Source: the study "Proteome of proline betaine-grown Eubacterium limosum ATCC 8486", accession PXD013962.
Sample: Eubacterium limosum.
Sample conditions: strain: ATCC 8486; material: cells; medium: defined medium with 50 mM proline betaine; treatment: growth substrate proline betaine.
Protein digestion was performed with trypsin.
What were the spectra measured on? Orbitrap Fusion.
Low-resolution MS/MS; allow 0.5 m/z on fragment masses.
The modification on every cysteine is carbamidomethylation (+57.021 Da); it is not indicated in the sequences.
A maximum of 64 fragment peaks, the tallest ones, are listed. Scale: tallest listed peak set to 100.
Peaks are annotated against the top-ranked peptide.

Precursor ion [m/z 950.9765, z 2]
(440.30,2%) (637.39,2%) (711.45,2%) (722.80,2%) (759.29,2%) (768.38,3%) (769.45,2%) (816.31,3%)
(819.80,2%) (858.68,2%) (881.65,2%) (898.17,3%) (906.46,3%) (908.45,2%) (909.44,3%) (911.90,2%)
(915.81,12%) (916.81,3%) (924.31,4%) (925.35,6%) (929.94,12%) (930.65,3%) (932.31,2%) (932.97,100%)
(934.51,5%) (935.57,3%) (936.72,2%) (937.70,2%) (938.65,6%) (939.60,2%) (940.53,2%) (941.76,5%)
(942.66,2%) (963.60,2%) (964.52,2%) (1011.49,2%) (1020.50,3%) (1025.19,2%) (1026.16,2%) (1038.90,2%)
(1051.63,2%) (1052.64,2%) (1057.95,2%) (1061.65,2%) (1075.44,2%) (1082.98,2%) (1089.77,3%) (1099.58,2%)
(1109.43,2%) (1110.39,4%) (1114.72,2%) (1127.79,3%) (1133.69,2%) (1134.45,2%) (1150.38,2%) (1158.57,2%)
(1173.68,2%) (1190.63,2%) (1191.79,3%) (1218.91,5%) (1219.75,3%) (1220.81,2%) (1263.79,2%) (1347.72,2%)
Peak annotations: 768.38: y8, 769.45: y8 iso1, 881.65: y9, 938.65: y10, 939.60: y10 iso1, 963.60: b9, 964.52: b9 iso1, 1020.50: b10, 1051.63: y11, 1052.64: y11 iso1, 1190.63: b12, 1263.79: y13
Best hit: GSCDAFIVIGIGGSYLGSK, 0.90
Modified residues: only the fixed ones | Calculated mass: 1899.9400 Da | Matched intensity: 11% | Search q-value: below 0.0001 | From protein: Glucose-6-phosphate isomerase (pgi, A0AAC9W4A1) | Position in protein: 68-86 | Taxon: Eubacterium limosum | Precursor neutral mass: 1899.938 Da